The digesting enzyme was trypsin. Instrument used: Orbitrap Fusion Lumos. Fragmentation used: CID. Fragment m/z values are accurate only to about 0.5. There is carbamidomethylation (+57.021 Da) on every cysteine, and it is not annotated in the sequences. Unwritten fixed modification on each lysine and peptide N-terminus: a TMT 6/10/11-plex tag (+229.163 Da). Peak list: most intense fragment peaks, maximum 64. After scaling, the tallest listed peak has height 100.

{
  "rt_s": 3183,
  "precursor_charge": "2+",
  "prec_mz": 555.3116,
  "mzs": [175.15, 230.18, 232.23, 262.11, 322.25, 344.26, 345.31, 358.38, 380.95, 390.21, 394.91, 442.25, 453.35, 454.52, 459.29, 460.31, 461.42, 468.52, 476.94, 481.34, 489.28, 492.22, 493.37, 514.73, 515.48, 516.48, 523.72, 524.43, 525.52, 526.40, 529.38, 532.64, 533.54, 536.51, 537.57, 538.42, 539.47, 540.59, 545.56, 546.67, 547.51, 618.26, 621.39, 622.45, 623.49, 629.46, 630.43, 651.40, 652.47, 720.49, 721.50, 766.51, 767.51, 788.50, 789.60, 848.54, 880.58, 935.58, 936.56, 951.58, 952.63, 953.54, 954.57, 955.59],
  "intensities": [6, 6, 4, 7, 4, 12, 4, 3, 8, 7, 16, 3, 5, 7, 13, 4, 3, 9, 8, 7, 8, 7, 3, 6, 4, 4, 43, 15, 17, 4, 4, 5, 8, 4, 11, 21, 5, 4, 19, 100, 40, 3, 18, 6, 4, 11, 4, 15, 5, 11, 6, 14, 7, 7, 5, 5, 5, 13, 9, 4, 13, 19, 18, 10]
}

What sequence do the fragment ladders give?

For the precursor at m/z 555.3116 in charge state 2+, the neutral mass is 1108.609 Da.

We read the y series from the C-terminus, starting from water plus a proton (19.018):
y1 175.15: +156.13 = R
y2 322.25: +147.10 = F
y3 459.29: +137.04 = H
y5 629.46: +170.17 = a gap that may be A + V, or G + L/I (this step gives no order)
y6 766.51: +137.05 = H
MH+ - last y ion: 343.11 = N with the terminal +229.16

Start at 1.007 (a proton) and follow the b series from the N-terminus:
b1 344.26: +343.25 = N with the terminal +229.16
b2 481.34: +137.08 = H
b3 538.42: +57.08 = G
b4 651.40: +112.98 = L/I
b5 788.50: +137.10 = H
b6 935.58: +147.08 = F
From the last b ion to the whole peptide (MH+ - H2O): 156.03 = R

The sequence assigned to this spectrum is NHGIHFR, and its computed mass is 1108.609 Da. These steps cannot tell L from I.

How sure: 0.99
Peak identities: 175.15 is y1 | 322.25 is y2 | 344.26 is b1 | 394.91 is b5 2+ | 442.25 is y3-NH3 | 453.35 is a2 | 459.29 is y3 | 460.31 is y3 iso1 | 468.52 is b6 2+ | 481.34 is b2 | 538.42 is b3 | 539.47 is b3 iso1 | 546.67 is parent-H2O 2+ | 629.46 is y5 | 630.43 is y5 iso1 | 651.40 is b4 | 652.47 is b4 iso1 | 766.51 is y6 | 767.51 is y6 iso1 | 788.50 is b5 | 935.58 is b6 | 936.56 is b6 iso1